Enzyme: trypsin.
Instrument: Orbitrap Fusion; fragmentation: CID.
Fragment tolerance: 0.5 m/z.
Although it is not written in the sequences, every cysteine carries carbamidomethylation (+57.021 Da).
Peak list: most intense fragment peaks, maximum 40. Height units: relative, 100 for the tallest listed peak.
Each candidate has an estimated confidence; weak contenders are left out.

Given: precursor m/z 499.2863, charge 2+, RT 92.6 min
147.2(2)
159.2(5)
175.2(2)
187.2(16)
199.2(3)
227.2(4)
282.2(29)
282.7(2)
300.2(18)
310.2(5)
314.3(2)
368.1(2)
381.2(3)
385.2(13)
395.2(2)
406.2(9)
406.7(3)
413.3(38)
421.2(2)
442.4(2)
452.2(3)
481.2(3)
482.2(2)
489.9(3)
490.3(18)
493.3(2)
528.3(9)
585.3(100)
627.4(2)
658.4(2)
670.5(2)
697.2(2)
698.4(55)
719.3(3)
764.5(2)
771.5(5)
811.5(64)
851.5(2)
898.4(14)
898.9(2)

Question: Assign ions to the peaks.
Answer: 147.2 y1 +K; 310.2 y2 +Y; 381.2 y3 +A; 528.3 y4 +F; 585.3 y5 +G; 698.4 y6 +L; 811.5 y7 +I; 406.2 y7^2; 898.4 y8 +S; 187.2 b2 +VS; 300.2 b3 +I; 413.3 b4 +L; 851.5 b8; 282.2 b3-H2O; 395.2 b4-H2O; 452.2 b5-H2O; 670.5 b7-H2O; 159.2 a2; 385.2 a4; 490.3 parent-H2O^2

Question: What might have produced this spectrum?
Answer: VSILGFAYK (prob. 99%)

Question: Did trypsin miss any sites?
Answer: None were missed.

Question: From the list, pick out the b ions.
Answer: b2, b3, b4 and b8.

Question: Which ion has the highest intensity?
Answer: m/z 585.3 is y5: the last 5 residues (GFAYK), charge 1+.

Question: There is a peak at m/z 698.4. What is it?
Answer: m/z 698.4 represents y6, namely the last 6 residues (LGFAYK), charge 1+.